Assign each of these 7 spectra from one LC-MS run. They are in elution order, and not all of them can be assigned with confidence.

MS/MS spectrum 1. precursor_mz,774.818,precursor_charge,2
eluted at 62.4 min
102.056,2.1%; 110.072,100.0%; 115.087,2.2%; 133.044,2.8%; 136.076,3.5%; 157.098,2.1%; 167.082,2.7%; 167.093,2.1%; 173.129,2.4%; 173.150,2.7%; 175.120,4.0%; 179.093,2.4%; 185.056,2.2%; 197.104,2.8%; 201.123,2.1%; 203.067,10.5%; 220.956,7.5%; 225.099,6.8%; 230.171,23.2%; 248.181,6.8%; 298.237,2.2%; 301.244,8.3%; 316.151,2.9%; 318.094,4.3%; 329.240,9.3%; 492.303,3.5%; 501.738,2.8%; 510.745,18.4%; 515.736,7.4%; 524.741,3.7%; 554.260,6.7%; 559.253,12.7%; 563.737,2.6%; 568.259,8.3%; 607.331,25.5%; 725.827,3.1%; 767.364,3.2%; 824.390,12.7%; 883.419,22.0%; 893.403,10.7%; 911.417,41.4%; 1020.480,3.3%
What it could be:
1) [TMT6plex]-VYDC[Carbamidomethyl]GSHSLS[Phospho]D	fair
2) [TMT6plex]-VYDC[Carbamidomethyl]GSHS[Phospho]LSD	speculative
The fragments leave the site open.
From protein: SLIT and NTRK-like protein 1 (Slitrk1, Q810C1)
Peak labels (top candidate): {"imm H": 110.07, "imm C(cam)": 133.04, "imm Y": 136.08, "internal-SL-CO": 173.13, "internal-SH-CO": 197.10, "internal-SL": 201.12, "y2-H3PO4+": 203.07, "internal-SH": 225.10, "tag ion": 230.17, "a1+": 301.24, "y3-H3PO4+": 316.15, "b1+": 329.24, "b2+": 492.30, "b7-H2O++": 515.74, "b7++": 524.74, "b8-H2O++": 559.25, "b8++": 568.26, "b3+": 607.33, "p-H3PO4++": 725.83, "b4+": 767.36, "b5+": 824.39, "a6+": 883.42, "b6-H2O+": 893.40, "b6+": 911.42}

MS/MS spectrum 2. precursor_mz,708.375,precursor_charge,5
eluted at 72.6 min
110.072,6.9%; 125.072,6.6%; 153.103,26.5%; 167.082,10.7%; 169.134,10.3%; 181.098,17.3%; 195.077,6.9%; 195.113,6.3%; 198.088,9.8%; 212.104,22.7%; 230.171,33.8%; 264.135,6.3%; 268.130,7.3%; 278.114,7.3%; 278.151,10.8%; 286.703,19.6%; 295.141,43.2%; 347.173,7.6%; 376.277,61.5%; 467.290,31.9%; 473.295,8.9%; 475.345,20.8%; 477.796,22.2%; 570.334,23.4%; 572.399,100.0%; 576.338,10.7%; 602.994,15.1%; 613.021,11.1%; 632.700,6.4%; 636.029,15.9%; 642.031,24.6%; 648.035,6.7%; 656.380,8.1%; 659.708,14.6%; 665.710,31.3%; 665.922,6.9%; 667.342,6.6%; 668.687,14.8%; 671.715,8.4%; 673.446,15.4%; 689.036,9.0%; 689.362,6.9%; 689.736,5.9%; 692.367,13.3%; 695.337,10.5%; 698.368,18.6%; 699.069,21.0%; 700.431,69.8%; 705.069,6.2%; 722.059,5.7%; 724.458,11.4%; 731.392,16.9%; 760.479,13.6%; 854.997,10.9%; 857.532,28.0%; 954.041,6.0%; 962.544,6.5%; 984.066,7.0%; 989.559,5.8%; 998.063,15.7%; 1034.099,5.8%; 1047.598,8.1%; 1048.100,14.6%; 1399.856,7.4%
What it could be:
1) [TMT6plex]-EQK[TMT6plex]EK[TMT6plex]S[Phospho]PPDQSAVPNT[Phospho]PPSTPVK[TMT6plex]	firm
Molecular formula: C138[13C]16H255N33[15N]4O52P2; Calculated monoisotopic mass: 3536.8340 Da; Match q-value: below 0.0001; From protein: Alpha-adducin (Add1, Q9QYC0); Order not shown by the fragments: E1-K5, S6-D9, Q10-A12, P14-T16
Peak labels: {"internal-PP": 195.11, "internal-PN": 212.10, "tag ion": 230.17, "y3++": 286.70, "y1+": 376.28, "y2+": 475.35, "y7++": 477.80, "y3+": 572.40, "y9-H3PO4++": 576.34, "b9+++": 602.99, "b5++": 665.92, "y4+": 673.45, "b12+++": 698.37, "b6-H3PO4++": 700.43, "b13+++": 731.39, "y5+": 760.48, "b9-H3PO4++": 855.00, "y6+": 857.53, "b11-H3PO4++": 962.54, "b12-H3PO4++": 998.06, "b13-H3PO4++": 1047.60, "b13-H3PO4++ isotope": 1048.10, "b6-H3PO4+": 1399.86}

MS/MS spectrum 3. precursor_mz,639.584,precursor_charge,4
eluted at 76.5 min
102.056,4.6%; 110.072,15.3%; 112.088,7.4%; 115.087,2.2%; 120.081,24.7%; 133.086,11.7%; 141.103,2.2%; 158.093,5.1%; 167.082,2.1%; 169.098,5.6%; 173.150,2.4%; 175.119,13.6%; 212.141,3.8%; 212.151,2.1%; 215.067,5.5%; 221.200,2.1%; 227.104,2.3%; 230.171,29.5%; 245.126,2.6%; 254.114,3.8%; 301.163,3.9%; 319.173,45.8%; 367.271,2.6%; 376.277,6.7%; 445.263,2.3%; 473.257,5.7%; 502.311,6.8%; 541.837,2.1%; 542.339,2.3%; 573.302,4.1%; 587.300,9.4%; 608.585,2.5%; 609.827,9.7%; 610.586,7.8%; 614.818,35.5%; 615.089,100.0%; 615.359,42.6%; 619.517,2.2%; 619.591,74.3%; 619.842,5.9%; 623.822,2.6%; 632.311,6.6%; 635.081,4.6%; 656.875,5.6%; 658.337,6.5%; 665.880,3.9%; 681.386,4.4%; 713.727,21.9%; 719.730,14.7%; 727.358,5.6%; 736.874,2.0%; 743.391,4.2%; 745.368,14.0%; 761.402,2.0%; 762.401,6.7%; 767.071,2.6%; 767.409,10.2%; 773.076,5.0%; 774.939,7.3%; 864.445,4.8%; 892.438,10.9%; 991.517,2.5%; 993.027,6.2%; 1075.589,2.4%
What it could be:
1) [TMT6plex]-NENASFPRT[Phospho]PELVK[TMT6plex]DGSR	firm
Molecular formula: C101[13C]8H178N29[15N]2O37P; Calculated monoisotopic mass: 2554.2947 Da; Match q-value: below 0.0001; From protein: Reticulon-4 (Rtn4, Q99P72); Order not shown by the fragments: N1-E2, P7-R8, P10-E11, L12-D15, G16-S17
Peak labels: {"imm E": 102.06, "imm R-NH3": 112.09, "imm F": 120.08, "y1-NH3+": 158.09, "y1+": 175.12, "internal-PE": 227.10, "tag ion": 230.17, "y2-NH3+": 245.13, "y3-H2O+": 301.16, "y3+": 319.17, "a2+": 445.26, "b2+": 473.26, "y7++": 502.31, "b8++": 573.30, "b3+": 587.30, "b9-H3PO4++": 614.82, "p-H3PO4++++": 615.09, "y9++": 615.36, "p-H2O++++": 635.08, "y10-H3PO4++": 656.88, "b4+": 658.34, "b5-H2O+": 727.36, "b5+": 745.37, "a6+": 864.45, "b6+": 892.44}

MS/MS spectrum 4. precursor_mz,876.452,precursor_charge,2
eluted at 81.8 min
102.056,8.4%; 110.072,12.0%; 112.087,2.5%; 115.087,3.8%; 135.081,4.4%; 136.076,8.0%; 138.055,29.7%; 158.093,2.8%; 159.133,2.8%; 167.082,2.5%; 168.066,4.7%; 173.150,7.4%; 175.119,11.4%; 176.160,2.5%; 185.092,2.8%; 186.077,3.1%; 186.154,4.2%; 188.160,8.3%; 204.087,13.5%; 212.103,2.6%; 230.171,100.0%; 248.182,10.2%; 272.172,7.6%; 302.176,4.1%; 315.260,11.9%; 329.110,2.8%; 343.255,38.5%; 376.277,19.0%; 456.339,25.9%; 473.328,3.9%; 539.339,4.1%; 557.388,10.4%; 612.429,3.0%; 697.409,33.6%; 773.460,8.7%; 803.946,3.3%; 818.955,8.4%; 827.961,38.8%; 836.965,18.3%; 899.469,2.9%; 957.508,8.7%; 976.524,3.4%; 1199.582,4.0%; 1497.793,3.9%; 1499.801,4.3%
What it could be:
1) [TMT6plex]-LITT[Phospho]DSDGTYK[TMT6plex]	tentative
2) [TMT6plex]-LITTDS[Phospho]DGTYK[TMT6plex]	tentative
The fragments leave the site open.
Peak labels (top candidate): {"imm Y": 136.08, "tag ion": 230.17, "a1+": 315.26, "b1+": 343.26, "y1+": 376.28, "b2+": 456.34, "y2+": 539.34, "b3+": 557.39, "y4+": 697.41, "y6+": 899.47, "b7-H3PO4+": 957.51}

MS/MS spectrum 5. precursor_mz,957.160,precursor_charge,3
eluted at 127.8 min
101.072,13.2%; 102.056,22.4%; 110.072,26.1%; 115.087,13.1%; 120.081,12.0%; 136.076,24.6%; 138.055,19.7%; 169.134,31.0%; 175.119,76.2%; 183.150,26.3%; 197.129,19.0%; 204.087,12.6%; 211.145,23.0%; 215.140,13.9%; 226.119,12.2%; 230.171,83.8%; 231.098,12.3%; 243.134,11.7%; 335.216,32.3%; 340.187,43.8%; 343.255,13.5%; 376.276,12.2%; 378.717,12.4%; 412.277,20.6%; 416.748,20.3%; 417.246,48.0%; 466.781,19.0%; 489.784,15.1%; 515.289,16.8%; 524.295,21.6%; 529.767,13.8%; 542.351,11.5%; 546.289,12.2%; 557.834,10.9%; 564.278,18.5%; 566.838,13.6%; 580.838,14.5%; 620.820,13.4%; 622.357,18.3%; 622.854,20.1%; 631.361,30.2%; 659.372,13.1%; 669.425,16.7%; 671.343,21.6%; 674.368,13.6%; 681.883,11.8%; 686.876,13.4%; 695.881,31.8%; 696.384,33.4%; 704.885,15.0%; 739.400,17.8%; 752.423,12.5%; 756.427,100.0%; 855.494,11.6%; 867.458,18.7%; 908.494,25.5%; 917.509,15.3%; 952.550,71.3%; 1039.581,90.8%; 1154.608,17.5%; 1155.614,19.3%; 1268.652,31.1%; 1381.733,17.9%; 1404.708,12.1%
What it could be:
1) [TMT6plex]-IRTS[Phospho]YQSLTELNDSPVPLELER	fair
2) [TMT6plex]-IRT[Phospho]SYQSLTELNDSPVPLELER	speculative
The fragments leave the site open.
From protein: Syntaxin-binding protein 5-like (Stxbp5l, Q5DQR4)
Peak labels (top candidate): {"imm Q": 101.07, "imm E": 102.06, "imm Y": 136.08, "internal-PV-CO": 169.13, "y1+": 175.12, "internal-PL-CO": 183.15, "internal-PV": 197.13, "internal-PL": 211.15, "internal-LT": 215.14, "tag ion": 230.17, "internal-TE": 231.10, "internal-EL": 243.13, "b4-H3PO4++": 335.22, "internal-PLE": 340.19, "b1+": 343.26, "y6++": 378.72, "b5-H3PO4++": 416.75, "y3+": 417.25, "b7-H3PO4++": 524.30, "b6++": 529.77, "y4+": 546.29, "b7-H2O++": 564.28, "b8-H3PO4++": 580.84, "b8-H2O++": 620.82, "b9-H3PO4++": 631.36, "y5+": 659.37, "b4-H3PO4+": 669.43, "b9-H2O++": 671.34, "b10-H3PO4++": 695.88, "b10-H3PO4++ isotope": 696.38, "y6-NH3+": 739.40, "b11-H3PO4++": 752.42, "y6+": 756.43, "y7+": 855.49, "y8+": 952.55, "y9+": 1039.58, "y10+": 1154.61, "y10+ isotope": 1155.61, "y11+": 1268.65, "y12+": 1381.73}

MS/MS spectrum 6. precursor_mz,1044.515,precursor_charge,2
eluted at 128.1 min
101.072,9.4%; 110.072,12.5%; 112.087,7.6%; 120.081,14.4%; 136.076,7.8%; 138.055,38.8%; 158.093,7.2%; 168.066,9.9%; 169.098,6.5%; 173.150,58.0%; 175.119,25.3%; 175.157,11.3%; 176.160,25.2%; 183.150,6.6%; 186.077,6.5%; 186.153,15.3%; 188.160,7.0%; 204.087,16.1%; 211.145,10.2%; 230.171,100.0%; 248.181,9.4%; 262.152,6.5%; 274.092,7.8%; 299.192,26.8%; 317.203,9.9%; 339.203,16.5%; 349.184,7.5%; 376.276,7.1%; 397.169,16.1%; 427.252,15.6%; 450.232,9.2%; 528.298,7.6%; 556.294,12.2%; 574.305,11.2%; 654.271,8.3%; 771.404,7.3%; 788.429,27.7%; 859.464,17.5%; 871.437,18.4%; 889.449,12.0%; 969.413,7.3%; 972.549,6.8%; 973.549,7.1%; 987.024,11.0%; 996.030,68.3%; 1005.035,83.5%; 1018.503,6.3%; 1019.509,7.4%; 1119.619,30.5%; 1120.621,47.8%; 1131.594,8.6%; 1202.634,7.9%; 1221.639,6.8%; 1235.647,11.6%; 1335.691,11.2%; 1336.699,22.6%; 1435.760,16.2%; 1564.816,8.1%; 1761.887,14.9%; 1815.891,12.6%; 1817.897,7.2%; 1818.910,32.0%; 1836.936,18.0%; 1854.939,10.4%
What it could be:
1) [TMT6plex]-S[Phospho]QEVTDFLAPLQTSSR	firm
Molecular formula: C84[13C]4H144N22[15N]O33P; Calculated monoisotopic mass: 2087.0139 Da; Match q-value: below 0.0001; From protein: Protein piccolo (Pclo, Q9QYX7); Order not shown by the fragments: Q2-E3, T5-D6, P10-Q12
Peak labels: {"imm Q": 101.07, "imm R-NH3": 112.09, "imm F": 120.08, "y1-NH3+": 158.09, "y1+": 175.12, "tag ion": 230.17, "y2+": 262.15, "internal-PLQ": 339.20, "y3+": 349.18, "b1+": 397.17, "b2-H3PO4+": 427.25, "y4+": 450.23, "b3-H3PO4+": 556.29, "b3+": 654.27, "y7-NH3+": 771.40, "y7+": 788.43, "y8+": 859.46, "b6-H3PO4+": 871.44, "b6+": 969.41, "y9+": 972.55, "y9+ isotope": 973.55, "b7-H3PO4+": 1018.50, "b7-H3PO4+ isotope": 1019.51, "y10+": 1119.62, "b8-H3PO4+": 1131.59, "b9-H3PO4+": 1202.63, "y12+": 1335.69}

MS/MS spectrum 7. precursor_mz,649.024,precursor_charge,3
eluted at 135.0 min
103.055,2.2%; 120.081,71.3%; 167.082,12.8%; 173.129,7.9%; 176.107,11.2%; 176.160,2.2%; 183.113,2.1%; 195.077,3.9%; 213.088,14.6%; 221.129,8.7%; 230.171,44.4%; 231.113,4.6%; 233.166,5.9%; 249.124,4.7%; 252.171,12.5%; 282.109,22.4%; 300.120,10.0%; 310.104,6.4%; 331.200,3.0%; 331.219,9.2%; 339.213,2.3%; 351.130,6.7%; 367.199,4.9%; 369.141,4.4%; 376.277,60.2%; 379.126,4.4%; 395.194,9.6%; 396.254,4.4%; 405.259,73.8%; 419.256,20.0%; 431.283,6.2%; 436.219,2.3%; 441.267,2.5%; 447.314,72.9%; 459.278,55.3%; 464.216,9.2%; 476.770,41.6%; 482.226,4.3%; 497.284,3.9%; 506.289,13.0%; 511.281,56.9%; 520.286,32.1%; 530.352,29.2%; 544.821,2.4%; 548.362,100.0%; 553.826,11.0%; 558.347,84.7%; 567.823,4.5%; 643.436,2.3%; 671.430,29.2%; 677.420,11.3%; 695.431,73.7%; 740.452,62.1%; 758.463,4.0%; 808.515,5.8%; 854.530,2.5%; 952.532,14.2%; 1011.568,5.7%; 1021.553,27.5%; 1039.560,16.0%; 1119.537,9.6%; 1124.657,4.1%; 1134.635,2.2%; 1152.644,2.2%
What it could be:
1) [TMT6plex]-TQVLS[Phospho]PDSLFTAK[TMT6plex]	firm
Molecular formula: C79[13C]8H144N17[15N]2O28P; Calculated monoisotopic mass: 1944.0375 Da; From protein: Afadin (Afdn, Q9QZQ1); Order not shown by the fragments: S5-S8
Peak labels: {"imm F": 120.08, "internal-PD": 213.09, "internal-FT-CO": 221.13, "tag ion": 230.17, "internal-FT-H2O": 231.11, "internal-FT": 249.12, "internal-PDS-H2O": 282.11, "internal-PDS": 300.12, "b1+": 331.22, "y4-H2O++": 339.21, "y1+": 376.28, "a2+": 431.28, "b2-H2O+": 441.27, "y2+": 447.31, "b2+": 459.28, "a3+": 530.35, "y3+": 548.36, "b3+": 558.35, "a4+": 643.44, "b4+": 671.43, "y4-H2O+": 677.42, "y4+": 695.43, "b5-H3PO4+": 740.45, "y5+": 808.52, "b7-H3PO4+": 952.53, "b8-H3PO4+": 1039.56, "b8-H2O+": 1119.54, "b9-H3PO4+": 1152.64}

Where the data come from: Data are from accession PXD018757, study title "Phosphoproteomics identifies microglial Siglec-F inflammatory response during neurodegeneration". The sample was prepared from Mus musculus. Digestion of the proteins employed trypsin. The spectra were recorded with HCD fragmentation.